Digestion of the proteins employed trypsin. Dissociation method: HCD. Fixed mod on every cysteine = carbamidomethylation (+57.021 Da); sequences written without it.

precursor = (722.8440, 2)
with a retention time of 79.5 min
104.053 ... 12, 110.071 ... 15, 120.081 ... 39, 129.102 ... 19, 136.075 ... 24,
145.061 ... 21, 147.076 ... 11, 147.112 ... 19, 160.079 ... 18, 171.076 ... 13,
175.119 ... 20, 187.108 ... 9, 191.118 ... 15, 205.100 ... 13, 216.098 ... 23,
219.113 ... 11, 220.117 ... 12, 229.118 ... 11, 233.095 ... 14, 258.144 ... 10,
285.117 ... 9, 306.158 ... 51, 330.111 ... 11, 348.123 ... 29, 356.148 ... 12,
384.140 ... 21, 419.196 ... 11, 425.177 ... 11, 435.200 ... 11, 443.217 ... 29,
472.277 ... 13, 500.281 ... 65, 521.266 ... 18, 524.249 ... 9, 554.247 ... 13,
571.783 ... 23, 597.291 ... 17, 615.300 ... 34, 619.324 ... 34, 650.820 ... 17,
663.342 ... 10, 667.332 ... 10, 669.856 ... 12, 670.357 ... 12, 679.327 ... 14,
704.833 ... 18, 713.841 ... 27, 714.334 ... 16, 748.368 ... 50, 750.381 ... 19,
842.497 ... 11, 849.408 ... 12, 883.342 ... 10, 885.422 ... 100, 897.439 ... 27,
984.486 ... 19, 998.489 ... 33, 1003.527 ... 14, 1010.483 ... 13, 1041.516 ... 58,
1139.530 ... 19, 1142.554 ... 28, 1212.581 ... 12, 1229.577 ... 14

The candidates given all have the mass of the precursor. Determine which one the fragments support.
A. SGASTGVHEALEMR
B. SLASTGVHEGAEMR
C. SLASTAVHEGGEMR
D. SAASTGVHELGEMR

It's A: SGASTGVHEALEMR. In terms of matched b and y ions, the counts are 20 for A, 6 for B, 6 for C and 6 for D.

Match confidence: very high
Interpreted peaks: 104.053: imm. M, 110.071: imm. H, 145.061: b2, 175.119: y1, 216.098: b3, 258.144: int(TGV), 285.117: b4-H2O, 306.158: y2, 435.200: y3, 443.217: y7 2+, 521.266: y9 2+, 571.783: y10 2+, 615.300: y11 2+, 619.324: y5, 650.820: y12 2+, 679.327: y13 2+, 713.841: parent-H2O 2+, 714.334: parent-NH3 2+, 748.368: y6, 885.422: y7, 984.486: y8, 1010.483: b11, 1041.516: y9, 1139.530: b12, 1142.554: y10, 1212.581: y11-NH3, 1229.577: y11